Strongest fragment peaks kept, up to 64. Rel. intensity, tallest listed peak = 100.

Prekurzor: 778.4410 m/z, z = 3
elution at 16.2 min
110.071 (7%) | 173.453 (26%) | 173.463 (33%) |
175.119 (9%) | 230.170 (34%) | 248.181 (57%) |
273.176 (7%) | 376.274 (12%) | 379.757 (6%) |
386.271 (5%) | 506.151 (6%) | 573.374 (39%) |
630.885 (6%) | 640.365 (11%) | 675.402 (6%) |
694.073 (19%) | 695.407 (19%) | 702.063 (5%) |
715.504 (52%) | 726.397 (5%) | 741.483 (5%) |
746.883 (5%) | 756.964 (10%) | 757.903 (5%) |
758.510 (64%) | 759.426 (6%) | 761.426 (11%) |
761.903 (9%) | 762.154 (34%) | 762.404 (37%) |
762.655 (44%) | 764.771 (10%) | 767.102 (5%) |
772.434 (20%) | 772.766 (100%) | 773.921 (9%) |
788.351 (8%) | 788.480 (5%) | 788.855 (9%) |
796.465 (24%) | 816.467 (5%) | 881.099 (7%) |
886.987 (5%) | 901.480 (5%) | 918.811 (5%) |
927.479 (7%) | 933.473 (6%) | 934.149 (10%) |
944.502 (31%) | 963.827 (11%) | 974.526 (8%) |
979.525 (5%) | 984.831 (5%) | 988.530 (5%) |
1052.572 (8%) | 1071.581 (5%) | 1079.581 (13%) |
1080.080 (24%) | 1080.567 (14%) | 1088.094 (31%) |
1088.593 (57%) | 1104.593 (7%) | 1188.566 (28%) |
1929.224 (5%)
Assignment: (tmt)-RENLSDEDK(tmt)LNNAK(tmt)
Probability correct: 99%
Mods: a TMT 6/10/11-plex tag on the N-terminus, a TMT 6/10/11-plex tag on K9 and a TMT 6/10/11-plex tag on K14; Elemental formula: C90[13C]12H172N25[15N]3O33; Calculated monoisotopic mass: 2332.2955 Da; Error: +2.4 ppm; Intensity explained: 31%; Bonds covered: 8 of 13
Fragment ions: precursor-17^3 at 772.766, y6^2 at 573.374, cleaved tag at 230.170, b6 at 944.502, b8 at 1188.566, precursor-18^3 at 772.434, y8^2 at 695.407, y1 at 376.274, y13^2 at 974.526, b6-17 at 927.479, y4 at 675.402, y7^2 at 630.885, y5 at 788.480, b11^2 at 886.987, y12-17^2 at 901.480, b1 at 386.271, b13^2 at 979.525

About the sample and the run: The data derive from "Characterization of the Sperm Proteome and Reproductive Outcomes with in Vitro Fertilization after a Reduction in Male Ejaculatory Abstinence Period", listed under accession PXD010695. The sample was prepared from Homo sapiens. Experimental condition: material: sperm from semen; clinical group: normal. Peptides were generated by digestion with trypsin. Instrument = Orbitrap Fusion; fragmentation = HCD.